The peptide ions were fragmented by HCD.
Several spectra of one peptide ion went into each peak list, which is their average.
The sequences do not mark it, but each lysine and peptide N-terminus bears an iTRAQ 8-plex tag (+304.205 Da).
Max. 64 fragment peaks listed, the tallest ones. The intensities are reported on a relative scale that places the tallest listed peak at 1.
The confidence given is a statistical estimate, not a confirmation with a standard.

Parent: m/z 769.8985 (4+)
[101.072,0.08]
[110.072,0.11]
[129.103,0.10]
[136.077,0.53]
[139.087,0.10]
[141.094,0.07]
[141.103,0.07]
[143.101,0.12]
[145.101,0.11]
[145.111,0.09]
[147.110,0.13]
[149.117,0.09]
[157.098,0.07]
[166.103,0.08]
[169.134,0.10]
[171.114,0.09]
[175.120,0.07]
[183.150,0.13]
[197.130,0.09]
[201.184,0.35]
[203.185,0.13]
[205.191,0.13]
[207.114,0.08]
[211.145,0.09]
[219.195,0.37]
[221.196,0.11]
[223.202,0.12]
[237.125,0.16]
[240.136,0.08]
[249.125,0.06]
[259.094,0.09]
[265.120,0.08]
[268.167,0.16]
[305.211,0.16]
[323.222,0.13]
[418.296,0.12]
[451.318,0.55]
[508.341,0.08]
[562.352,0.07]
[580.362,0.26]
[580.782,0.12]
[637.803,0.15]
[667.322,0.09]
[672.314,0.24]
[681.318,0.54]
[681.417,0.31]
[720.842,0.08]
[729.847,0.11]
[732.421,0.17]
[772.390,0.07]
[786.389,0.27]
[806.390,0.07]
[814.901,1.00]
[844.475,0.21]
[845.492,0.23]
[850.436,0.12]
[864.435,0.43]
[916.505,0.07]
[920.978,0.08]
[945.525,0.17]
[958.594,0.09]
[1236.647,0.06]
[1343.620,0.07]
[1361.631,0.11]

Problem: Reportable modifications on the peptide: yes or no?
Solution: No modification to report.

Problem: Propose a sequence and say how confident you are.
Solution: YRYEEDNSPLGVIGSFTYTEK, 99%

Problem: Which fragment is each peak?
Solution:
* 451.318 = y1
* 580.362 = y2
* 681.417 = y3
* 844.475 = y4
* 945.525 = y5
* 1236.647 = y8
* 580.782 = b6²⁺
* 637.803 = b7²⁺
* 1361.631 = b8
* 681.318 = b8²⁺
* 729.847 = b9²⁺
* 786.389 = b10²⁺
* 814.901 = b11²⁺
* 864.435 = b12²⁺
* 920.978 = b13²⁺
* 562.352 = y2-H2O
* 1343.620 = b8-H2O
* 672.314 = b8-H2O²⁺
* 720.842 = b9-H2O²⁺
* 806.390 = b11-NH3²⁺
* 129.103 = int GV-CO
* 157.098 = int GV
* 171.114 = int LG
* 183.150 = int PL-CO
* 211.145 = int PL
* 237.125 = int TY-CO
* 249.125 = int FT
* 259.094 = int EE
* 265.120 = int TY
* 268.167 = int PLG
* 136.077 = immonium Y
* 305.211 = tag ion
* 845.492 = y4 M+1

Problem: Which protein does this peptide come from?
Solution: Outer membrane protein X (ompX, P0A917), residues 51 to 71.

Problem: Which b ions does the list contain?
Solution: b6, b7, b8, b9, b10, b11, b12 and b13.